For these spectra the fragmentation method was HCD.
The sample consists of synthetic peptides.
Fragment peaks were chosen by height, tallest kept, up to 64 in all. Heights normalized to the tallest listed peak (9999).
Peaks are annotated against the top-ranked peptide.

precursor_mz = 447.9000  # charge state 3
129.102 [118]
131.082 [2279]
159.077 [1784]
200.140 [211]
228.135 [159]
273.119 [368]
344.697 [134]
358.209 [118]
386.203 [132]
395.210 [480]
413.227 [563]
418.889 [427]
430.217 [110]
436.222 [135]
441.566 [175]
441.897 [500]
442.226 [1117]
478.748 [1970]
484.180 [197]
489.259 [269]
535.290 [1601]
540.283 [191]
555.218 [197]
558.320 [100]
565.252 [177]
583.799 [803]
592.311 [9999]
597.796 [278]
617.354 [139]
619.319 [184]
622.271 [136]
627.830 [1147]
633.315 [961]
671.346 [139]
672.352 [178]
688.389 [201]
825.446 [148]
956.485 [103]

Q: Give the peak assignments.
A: y3 489.259, y4 617.354, y5 688.389, y5²⁺ 344.697, y6 825.446, y6²⁺ 413.227, y7 956.485, y7²⁺ 478.748, y8²⁺ 535.290, y9²⁺ 592.311, y9³⁺ 395.210, y10²⁺ 627.830, y10³⁺ 418.889, b2 159.077, b3 273.119, b4 386.203, y9-NH3²⁺ 583.799, y10-NH3²⁺ 619.319, a2 131.082, a4 358.209, precursor-H2O³⁺ 441.897, precursor-NH3³⁺ 442.226, precursor²⁺ 671.346, int AK 200.140, int NI 228.135

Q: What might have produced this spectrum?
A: SANIMHAKWQR
Posterior probability: 99%